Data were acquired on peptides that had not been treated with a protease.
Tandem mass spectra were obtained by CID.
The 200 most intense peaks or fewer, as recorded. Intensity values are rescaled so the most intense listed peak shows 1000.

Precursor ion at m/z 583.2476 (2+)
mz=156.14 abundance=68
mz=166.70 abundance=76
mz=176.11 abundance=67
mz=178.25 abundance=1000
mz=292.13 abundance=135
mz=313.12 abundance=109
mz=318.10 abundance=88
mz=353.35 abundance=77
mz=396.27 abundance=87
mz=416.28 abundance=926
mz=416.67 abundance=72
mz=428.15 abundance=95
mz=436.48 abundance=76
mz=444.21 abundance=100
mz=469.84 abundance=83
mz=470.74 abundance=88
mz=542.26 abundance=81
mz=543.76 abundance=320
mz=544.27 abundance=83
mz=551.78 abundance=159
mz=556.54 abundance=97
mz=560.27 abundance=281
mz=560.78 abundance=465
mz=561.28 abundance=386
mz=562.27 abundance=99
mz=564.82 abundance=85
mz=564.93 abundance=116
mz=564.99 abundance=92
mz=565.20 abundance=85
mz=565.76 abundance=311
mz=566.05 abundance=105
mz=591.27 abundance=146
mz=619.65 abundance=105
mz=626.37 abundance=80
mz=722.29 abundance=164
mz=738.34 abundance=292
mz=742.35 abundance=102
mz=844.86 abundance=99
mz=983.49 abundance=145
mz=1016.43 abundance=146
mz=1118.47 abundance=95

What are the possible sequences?
VTDGAFFDYM, near certain

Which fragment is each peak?
738.34 b7, 722.29 y5, 591.27 b6, 1016.43 b9, 313.12 y2, 444.21 b5, 428.15 y3

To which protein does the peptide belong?
F-box only protein 4 (FBXO4, Q9UKT5), residues 131 to 140.